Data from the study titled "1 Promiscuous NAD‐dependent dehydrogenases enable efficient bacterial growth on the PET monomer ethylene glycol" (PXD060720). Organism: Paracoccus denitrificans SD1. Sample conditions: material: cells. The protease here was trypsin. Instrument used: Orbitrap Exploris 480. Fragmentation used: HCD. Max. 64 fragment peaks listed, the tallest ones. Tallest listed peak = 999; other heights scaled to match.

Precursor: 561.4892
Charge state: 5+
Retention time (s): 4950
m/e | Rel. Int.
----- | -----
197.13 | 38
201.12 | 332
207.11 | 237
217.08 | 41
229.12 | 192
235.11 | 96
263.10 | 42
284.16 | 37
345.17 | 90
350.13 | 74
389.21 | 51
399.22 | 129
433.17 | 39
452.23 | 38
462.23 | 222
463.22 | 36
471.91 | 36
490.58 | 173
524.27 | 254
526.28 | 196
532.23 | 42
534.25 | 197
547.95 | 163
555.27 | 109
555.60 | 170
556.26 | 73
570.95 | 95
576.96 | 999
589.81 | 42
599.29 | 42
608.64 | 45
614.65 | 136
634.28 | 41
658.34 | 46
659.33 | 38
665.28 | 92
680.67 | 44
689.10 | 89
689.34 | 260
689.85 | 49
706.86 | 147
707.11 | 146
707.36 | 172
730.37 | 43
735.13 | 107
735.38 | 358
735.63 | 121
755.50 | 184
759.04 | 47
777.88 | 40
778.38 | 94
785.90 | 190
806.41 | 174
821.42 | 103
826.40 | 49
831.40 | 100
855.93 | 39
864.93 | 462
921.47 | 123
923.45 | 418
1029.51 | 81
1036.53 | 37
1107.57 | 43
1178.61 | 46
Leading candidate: GILDISFDTISATGPHAAIPHYHVDR
P(correct): 0.99
Theoretical neutral mass: 2802.4089 Da
Share of listed intensity explained: 72%
Organism: Paracoccus denitrificans
Residues whose order the peaks leave open: G1-D4, I5-F7, D8-T9, V24-R26
Peaks accounted for: [(576.96, "y16^3+"), (864.93, "y16^2+"), (923.45, "y7"), (735.38, "y13^2+"), (201.12, "int(IS)"), (689.34, "y5"), (524.27, "y14^3+"), (207.11, "int(SF-28)"), (462.23, "y7^2+"), (526.28, "y4"), (229.12, "int(LD)"), (785.90, "y14^2+"), (490.58, "y13^3+"), (707.36, "y12^2+ iso1"), (547.95, "y15^3+"), (706.86, "y12^2+"), (614.65, "y17^3+"), (399.22, "b4"), (921.47, "y17^2+"), (821.42, "y15^2+"), (235.11, "int(SF)"), (345.17, "y5^2+"), (1029.51, "y19^2+"), (350.13, "int(SFD)"), (389.21, "y3"), (826.40, "y6"), (658.34, "y11^2+"), (1178.61, "y10"), (1107.57, "y9"), (589.81, "y10^2+"), (263.10, "int(FD)"), (217.08, "int(DT)"), (855.93, "y16-18^2+"), (1036.53, "y8"), (463.22, "int(DISF)")]